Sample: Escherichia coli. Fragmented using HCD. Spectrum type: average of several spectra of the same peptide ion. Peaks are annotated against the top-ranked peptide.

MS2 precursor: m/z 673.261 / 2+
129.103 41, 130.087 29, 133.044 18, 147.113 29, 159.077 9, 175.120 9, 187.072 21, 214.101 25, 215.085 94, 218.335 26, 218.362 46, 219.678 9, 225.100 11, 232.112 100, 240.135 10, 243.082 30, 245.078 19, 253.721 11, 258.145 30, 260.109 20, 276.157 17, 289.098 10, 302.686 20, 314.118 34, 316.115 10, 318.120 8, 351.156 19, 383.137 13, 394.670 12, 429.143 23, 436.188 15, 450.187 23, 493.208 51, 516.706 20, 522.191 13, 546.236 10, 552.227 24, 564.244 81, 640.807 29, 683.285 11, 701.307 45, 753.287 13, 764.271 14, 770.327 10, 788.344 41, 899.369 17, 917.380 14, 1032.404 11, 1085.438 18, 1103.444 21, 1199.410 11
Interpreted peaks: 129.103 y1-H2O | 130.087 y1-NH3 | 133.044 imm C(cam) | 147.113 y1 | 159.077 int(AD-CO) | 187.072 int(AD) | 215.085 a2 | 225.100 int(SH) | 243.082 b2 | 245.078 int(DE) | 258.145 y2-H2O | 276.157 y2 | 289.098 int(AGC[Carbamidomethyl]) | 314.118 b3 | 316.115 int(ADE) | 351.156 y6^2 | 394.670 y7^2 | 429.143 b4 | 436.188 y3 | 450.187 y8-H2O^2 | 493.208 y4 | 516.706 y9^2 | 546.236 y5-H2O | 552.227 y10^2 | 564.244 y5 | 683.285 y6-H2O | 701.307 y6 | 764.271 b7-H2O | 770.327 y7-H2O | 788.344 y7 | 899.369 y8-H2O | 917.380 y8 | 1032.404 y9 | 1085.438 y10-H2O | 1103.444 y10 | 1199.410 b11
Candidate sequences:
#1 C[Pyro-carbamidomethyl]VADESHAGC[Carbamidomethyl]EK - secure, 99%
Bonds covered: 10 of 11
Order not fixed by the main ion series: C1-V2